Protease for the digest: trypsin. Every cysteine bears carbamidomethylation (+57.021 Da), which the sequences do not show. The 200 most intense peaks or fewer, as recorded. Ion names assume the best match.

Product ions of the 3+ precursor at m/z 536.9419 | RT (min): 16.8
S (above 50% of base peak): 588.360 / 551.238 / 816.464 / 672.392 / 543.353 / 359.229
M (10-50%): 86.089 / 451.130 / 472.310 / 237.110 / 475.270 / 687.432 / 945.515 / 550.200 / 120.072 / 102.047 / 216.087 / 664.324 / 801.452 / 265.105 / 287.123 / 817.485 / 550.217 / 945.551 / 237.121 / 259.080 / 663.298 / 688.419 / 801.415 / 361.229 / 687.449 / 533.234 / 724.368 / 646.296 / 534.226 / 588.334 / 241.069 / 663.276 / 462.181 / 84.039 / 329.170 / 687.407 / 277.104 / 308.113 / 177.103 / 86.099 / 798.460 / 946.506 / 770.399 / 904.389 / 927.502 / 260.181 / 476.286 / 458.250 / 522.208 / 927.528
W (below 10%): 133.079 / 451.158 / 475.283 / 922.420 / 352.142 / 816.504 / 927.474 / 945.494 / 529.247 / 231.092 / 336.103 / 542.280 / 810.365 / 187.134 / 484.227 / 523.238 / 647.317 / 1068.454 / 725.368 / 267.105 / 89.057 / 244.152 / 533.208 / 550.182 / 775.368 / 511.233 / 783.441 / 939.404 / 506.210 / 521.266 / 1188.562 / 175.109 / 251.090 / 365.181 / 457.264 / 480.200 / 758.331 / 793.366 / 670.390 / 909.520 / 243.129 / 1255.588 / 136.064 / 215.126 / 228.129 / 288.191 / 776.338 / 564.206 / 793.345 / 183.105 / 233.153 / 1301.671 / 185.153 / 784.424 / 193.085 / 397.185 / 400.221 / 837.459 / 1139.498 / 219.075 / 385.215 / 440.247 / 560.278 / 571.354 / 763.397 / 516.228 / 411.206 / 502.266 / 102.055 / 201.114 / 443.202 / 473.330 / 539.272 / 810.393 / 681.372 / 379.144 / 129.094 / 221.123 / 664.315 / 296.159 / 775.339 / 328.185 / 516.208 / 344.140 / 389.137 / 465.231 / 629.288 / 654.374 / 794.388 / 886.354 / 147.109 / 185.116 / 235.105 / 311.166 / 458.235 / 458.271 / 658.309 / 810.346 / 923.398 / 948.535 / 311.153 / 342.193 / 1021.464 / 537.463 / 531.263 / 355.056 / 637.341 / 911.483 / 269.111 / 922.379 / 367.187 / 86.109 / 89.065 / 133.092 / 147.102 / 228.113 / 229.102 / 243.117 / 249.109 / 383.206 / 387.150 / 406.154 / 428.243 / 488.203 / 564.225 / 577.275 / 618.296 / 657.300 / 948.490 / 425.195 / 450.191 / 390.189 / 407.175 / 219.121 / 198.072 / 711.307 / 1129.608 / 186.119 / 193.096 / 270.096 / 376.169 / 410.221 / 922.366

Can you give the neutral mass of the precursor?
Neutral mass: 1607.804 Da; formula: (m/z − 1.00728) × 3.

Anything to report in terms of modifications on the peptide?
No, none to report.

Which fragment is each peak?
147.109 = y1 +K, 475.283 = y4 +NTL, 588.360 = y5 +L, 687.432 = y6 +V, 816.464 = y7 +E, 945.515 = y8 +E, 352.142 = b3 +TYS, 480.200 = b4 +Q, 551.238 = b5 +A, 664.324 = b6 +L, 793.366 = b7 +E, 1021.464 = b9 +EV, 458.250 = y4-17, 798.460 = y7-18, 927.502 = y8-18, 533.234 = b5-18, 776.338 = b7-17, 904.389 = b8-18, 237.121 = a2, 428.243 = internal VLNT, 450.191 = internal YSQA, 102.055 = imm E

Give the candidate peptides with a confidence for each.
TYSQALEEVLNTLK (confidence 99%)

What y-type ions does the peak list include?
y1, y4, y5, y6, y7 and y8.

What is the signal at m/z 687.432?
For m/z 687.432, the assignment is y6: the last 6 residues (VLNTLK), charge 1+.

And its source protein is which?
Oligoendopeptidase F, plasmid (pepF1, A0AAD1DBB7, Helicobacter pylori), residues 295 to 308 (not unique: other genes encoding it, 9).